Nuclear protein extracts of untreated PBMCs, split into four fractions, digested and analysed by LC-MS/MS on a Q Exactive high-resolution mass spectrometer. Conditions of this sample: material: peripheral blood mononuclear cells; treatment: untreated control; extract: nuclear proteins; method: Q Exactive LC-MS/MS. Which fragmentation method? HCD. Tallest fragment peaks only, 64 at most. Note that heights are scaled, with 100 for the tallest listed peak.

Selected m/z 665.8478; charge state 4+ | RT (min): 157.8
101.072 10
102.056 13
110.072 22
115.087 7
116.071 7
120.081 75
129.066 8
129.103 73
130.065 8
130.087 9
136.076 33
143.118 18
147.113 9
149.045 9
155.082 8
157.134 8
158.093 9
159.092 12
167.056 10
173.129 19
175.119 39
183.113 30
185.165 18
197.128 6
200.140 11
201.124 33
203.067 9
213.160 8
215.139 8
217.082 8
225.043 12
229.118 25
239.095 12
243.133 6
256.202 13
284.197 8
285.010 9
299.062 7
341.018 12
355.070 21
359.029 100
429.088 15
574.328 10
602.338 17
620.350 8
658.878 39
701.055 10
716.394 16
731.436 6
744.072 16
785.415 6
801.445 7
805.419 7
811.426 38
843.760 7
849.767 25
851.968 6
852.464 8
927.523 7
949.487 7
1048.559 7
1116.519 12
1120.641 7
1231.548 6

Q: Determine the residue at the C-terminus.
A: R = arginine.

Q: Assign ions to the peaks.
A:
- y1, 175.12
- y11(2+), 602.34
- y12(2+), 658.88
- y13(2+), 716.39
- y15(2+), 801.45
- y16(2+), 851.97
- y17(3+), 620.35
- y19(3+), 701.06
- y20(3+), 744.07
- y22(3+), 811.43
- y23(3+), 849.77
- b2, 229.12
- b10, 1116.52
- y1-NH3, 158.09
- y8-NH3, 927.52
- a2, 201.12
- immonium Q, 101.07
- immonium E, 102.06
- y16(2+) M+1, 852.46

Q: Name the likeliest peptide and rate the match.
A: LDSDELERTGIDLGTTGRLQLMAR
Confidence in the match: very strong
Also possible: none

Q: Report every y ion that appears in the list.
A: y1, y11, y12, y13, y15, y16, y17, y19, y20, y22 and y23.

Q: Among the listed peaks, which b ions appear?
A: b2 and b10.

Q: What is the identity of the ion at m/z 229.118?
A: m/z 229.118: b2, the first 2 residues (LD), charge 1+.

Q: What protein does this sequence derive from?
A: RNA-binding protein 39 (RBM39, Q14498), residues 339 to 362.